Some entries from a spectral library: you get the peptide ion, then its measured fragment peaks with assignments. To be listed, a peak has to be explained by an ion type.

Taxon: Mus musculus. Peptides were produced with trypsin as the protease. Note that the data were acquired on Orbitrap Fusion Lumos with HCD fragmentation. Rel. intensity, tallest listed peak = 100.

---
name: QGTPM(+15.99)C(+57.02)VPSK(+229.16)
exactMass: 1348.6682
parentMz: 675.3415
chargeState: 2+
m_z: [168.08, 186.09, 230.17, 245.10, 269.12, 270.11, 287.14, 308.07, 367.16, 376.28, 405.13, 407.14, 463.31, 500.28, 504.19, 513.21, 514.20, 532.28, 542.35, 560.36, 659.43, 666.34, 802.43, 819.46, 902.50, 966.49, 999.55, 1063.55]
intensity: [2, 2, 5, 10, 2, 3, 2, 2, 2, 11, 10, 2, 7, 3, 3, 1, 2, 4, 2, 100, 11, 3, 1, 14, 4, 2, 9, 3]
assignment: ["b(2)-H2O", "b(2)", "tag ion", "internal-PM(+15.99)", "b(3)-H2O", "b(3)-NH3", "b(3)", "internal-M(+15.99)C(+57.02)", "b(4)-NH3", "y(1)", "internal-PM(+15.99)C(+57.02)", "internal-M(+15.99)C(+57.02)V", "y(2)", "y(7)-CH4SO^2", "internal-PM(+15.99)C(+57.02)V", "b(5)-H2O", "b(5)-NH3", "y(7)^2", "y(3)-H2O", "y(3)", "y(4)", "p-H2O^2", "y(5)-NH3", "y(5)", "y(6)-CH4SO", "y(6)", "y(7)-CH4SO", "y(7)"]
Certainty: firm

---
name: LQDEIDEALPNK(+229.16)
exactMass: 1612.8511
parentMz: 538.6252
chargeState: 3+
m_z: [212.10, 217.08, 225.12, 227.07, 229.12, 230.17, 242.15, 244.09, 245.08, 285.68, 294.19, 316.11, 340.15, 357.18, 358.16, 373.14, 376.28, 429.20, 458.22, 468.21, 469.19, 473.19, 473.29, 486.22, 490.32, 569.36, 570.34, 571.31, 587.37, 599.30, 700.46, 714.33, 843.37]
intensity: [3, 3, 3, 2, 2, 19, 7, 5, 17, 5, 22, 11, 4, 6, 8, 7, 33, 5, 2, 4, 4, 3, 9, 10, 54, 2, 3, 2, 100, 2, 3, 5, 2]
assignment: ["internal-PN", "internal-DE-CO", "b(2)-NH3", "internal-DE-H2O", "internal-ID", "tag ion", "b(2)", "internal-QD", "internal-DE", "y(3)-NH3^2", "y(3)^2", "internal-DEA", "b(3)-NH3", "b(3)", "internal-DEI", "internal-QDE", "y(1)", "internal-IDEA", "a(4)", "b(4)-H2O", "b(4)-NH3", "internal-DEID", "y(2)-NH3", "b(4)", "y(2)", "y(3)-H2O", "y(3)-NH3", "a(5)", "y(3)", "b(5)", "y(4)", "b(6)", "b(7)"]
Certainty: firm

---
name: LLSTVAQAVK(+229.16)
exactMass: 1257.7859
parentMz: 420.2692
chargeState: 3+
m_z: [143.12, 161.09, 171.08, 171.11, 173.13, 183.11, 189.09, 199.18, 200.10, 201.12, 227.18, 230.17, 254.15, 270.14, 271.14, 272.16, 288.16, 296.20, 299.17, 314.21, 359.19, 359.25, 376.28, 397.24, 401.24, 475.34, 486.33, 496.31, 514.32, 546.38, 657.41, 674.44, 745.48]
intensity: [6, 3, 9, 3, 5, 3, 6, 26, 10, 5, 16, 20, 3, 20, 3, 2, 4, 4, 3, 2, 4, 2, 100, 5, 3, 42, 2, 4, 2, 31, 9, 4, 4]
assignment: ["internal-VA-CO", "internal-ST-CO", "internal-ST-H2O", "internal-VA", "internal-LS-CO", "internal-LS-H2O", "internal-ST", "a(2)", "internal-AQ", "internal-LS", "b(2)", "tag ion", "internal-TVA-H2O", "internal-STV-H2O", "internal-AQA", "internal-TVA", "internal-STV", "b(3)-H2O", "internal-VAQ", "b(3)", "internal-STVA", "y(1)-NH3", "y(1)", "b(4)-H2O", "internal-LSTV", "y(2)", "a(5)", "b(5)-H2O", "b(5)", "y(3)", "y(4)-NH3", "y(4)", "y(5)"]
Certainty: firm